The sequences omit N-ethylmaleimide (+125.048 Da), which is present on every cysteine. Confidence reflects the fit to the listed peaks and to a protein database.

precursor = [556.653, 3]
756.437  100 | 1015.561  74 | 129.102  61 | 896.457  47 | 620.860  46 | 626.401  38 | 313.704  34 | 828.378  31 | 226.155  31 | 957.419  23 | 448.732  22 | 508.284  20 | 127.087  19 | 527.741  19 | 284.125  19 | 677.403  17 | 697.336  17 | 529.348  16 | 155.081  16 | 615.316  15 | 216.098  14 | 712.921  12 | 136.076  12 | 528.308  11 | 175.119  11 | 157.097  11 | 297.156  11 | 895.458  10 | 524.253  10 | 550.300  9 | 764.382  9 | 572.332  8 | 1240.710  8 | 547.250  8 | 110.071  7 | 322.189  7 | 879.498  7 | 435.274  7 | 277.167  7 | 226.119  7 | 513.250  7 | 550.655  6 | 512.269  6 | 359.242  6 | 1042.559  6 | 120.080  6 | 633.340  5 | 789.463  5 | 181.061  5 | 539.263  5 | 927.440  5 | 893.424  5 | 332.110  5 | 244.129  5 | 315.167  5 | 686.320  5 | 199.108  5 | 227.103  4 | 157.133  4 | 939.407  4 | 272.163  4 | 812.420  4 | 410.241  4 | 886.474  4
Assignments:
y1 +R 175.119
y3 +IA 359.242
y5 +GI 529.348
y6 +P 626.401
y6^2 313.704
y7 +Y 789.463
y9 +PE 1015.561
y9^2 508.284
y10^2 +K 572.332
y11 +P 1240.710
y11^2 620.860
y12^2 +L 677.403
y13^2 +A 712.921
y14^2 +S 756.437
b2 +GV 157.097
b3 +S 244.129
b4 +A 315.167
b9 879.498
b10 +Y 1042.559
b3-H2O 226.119
b4-H2O 297.156
b5-H2O 410.241
a2 129.102
precursor-H2O^3 550.655
internal-PG-CO 127.087
internal-PG 155.081
internal-PE-CO 199.108
internal-PK 226.155
internal-PE 227.103
internal-SAL 272.163
internal-PKPEY 615.316
imm Y 136.076
Top hit: GVSALPKPEYPGIIAR 0.99
Mods: none
Molecular formula: C77H126N20O21
Bond coverage: 11 of 15
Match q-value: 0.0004
Neutral mass: 1666.937 Da
Order not shown by the fragments: G1-V2, P8-E9, G12-I13, I14-A15

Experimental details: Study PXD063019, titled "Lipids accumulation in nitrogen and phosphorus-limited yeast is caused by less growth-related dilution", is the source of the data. Species in the dataset: Yarrowia lipolytica and Rhodotorula toruloides. Enzyme used for proteolysis: trypsin. How were the ions fragmented? By HCD.